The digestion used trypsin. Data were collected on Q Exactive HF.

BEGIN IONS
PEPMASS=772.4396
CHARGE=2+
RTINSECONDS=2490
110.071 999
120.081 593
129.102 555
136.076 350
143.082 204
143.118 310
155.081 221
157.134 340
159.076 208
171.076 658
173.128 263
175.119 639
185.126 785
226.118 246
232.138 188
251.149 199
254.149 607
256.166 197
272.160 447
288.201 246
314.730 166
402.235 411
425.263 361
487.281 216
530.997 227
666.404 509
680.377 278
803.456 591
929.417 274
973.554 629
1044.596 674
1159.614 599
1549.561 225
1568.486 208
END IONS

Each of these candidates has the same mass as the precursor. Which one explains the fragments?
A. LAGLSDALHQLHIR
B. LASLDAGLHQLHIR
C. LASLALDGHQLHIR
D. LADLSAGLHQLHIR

It is B, LASLDAGLHQLHIR.

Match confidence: 99%
Marked peaks: H immonium = 110.07, a2 = 157.13, internal-AS = 159.08, y1 = 175.12, b2 = 185.13, internal-LH = 251.15, b3-H2O = 254.15, b3 = 272.16, y2 = 288.20, y3 = 425.26, y8^2 = 487.28, y5 = 666.40, y12^2 = 680.38, y6 = 803.46, y8 = 973.55, y9 = 1044.60, y10 = 1159.61